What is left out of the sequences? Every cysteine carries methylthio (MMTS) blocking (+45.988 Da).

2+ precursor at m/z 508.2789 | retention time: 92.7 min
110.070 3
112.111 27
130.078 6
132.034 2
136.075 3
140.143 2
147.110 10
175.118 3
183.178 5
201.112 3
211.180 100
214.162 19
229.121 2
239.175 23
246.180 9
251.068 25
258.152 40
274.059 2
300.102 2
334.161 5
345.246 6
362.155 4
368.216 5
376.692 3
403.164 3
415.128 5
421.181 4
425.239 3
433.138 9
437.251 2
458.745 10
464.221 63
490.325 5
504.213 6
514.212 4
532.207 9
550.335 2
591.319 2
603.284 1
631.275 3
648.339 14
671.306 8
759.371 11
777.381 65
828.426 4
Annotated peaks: 246.180 y2, 345.246 y3, 591.319 y5, 648.339 y6, 777.381 y7, 239.175 b2, 368.216 b3, 425.239 b4, 671.306 b6, 759.371 y7-H2O, 211.180 a2, 403.164 GMDV internal, 433.138 EGMD internal
First choice: (+26)-VIEGMDVVK
Probability correct: 0.85
Not ruled out: other (prob. 0.15)
Theoretical neutral mass: 1014.5420 Da
Precursor error: +1.3 ppm
Matched intensity: 48%
Bond coverage: 5 of 8
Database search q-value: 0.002
Measured neutral mass: 1014.543 Da
Residues the ladder does not order: V1-I2, M5-D6, V8-K9

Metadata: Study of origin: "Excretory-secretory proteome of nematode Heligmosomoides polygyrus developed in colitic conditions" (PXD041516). In terms of species, the sample is from Heligmosomoides polygyrus bakeri. Experimental condition: material: excretory-secretory products; time: L4 stage (6 days post infection). Protein cleavage by trypsin. Spectra from LTQ Orbitrap Elite.